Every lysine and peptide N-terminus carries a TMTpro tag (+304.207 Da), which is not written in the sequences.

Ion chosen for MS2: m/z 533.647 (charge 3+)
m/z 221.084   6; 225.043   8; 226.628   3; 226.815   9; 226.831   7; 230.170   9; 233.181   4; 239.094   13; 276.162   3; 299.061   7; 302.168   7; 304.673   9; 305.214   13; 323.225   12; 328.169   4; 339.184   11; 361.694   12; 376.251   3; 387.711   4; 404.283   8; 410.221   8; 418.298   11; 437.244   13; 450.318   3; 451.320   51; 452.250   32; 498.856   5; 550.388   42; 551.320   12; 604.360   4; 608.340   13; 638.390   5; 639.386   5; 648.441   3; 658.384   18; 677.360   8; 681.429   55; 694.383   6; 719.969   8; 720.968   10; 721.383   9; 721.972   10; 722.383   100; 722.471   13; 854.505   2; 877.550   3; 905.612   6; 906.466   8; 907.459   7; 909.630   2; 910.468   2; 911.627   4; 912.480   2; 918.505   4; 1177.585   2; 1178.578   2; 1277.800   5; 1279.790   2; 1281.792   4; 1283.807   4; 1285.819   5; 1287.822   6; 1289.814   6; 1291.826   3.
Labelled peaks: 451.320 y1 +K, 550.388 y2 +V, 681.429 y3 +M, 877.550 y5 +PV, 452.250 b1 +M(+15.99), 551.320 b2 +V, 608.340 b3 +G, 722.383 b4 +N, 918.505 b6 +PV, 658.384 b4-64, 854.505 b6-64, 694.383 a4, 328.169 PVM internal, 305.214 tag ion
Candidate sequences:
1) M(+15.99)VGNPVMVK [99%]
Theoretical neutral mass: 1597.9181 Da
Matched intensity: 53%
From protein: FecR protein domain-containing protein (Bd2642, Q6MJX4)
Residues: 169-177
Organism: Bdellovibrio bacteriovorus

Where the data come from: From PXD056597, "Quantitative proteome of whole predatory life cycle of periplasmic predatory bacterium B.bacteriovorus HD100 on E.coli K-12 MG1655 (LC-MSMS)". Organism of origin: Bdellovibrio bacteriovorus HD100. Conditions of this sample: strain: HD100 and K-12 MG1655; material: cell pellet; genotype: wild type; medium: Ca/HEPES buffer. Protease for the digest: trypsin. Acquisition was done on Orbitrap Fusion Lumos.